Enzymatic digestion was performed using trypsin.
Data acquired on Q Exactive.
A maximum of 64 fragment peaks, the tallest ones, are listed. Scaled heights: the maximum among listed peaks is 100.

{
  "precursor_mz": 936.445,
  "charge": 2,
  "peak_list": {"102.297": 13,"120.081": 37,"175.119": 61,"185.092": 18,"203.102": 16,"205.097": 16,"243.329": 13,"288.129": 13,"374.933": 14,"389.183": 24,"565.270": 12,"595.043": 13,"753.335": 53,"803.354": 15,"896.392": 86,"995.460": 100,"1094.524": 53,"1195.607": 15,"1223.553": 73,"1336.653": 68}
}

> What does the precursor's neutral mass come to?
1870.875 Da, found by subtracting 1.00728 from the m/z and multiplying the difference by 2.

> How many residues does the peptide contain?
It contains 16 residues.

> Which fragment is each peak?
y1 +R (175.119), y4 +QFD (565.270), y6 +GM (753.335), y7 +E(me) (896.392), y8 +V (995.460), y9 +V (1094.524), y10 +E (1223.553), y11 +L (1336.653), b2 +GF (205.097), b3-18 (288.129), b4-18 (389.183), internal TT-18 (185.092), internal TT (203.102), imm. F (120.081)

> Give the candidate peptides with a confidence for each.
GFTTELEVVE(me)GMQFDR, probability 0.90

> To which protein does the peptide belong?
Chaperonin GroEL (groEL, P28598), residues 180 to 195; the same sequence is also encoded elsewhere (other genes: 1).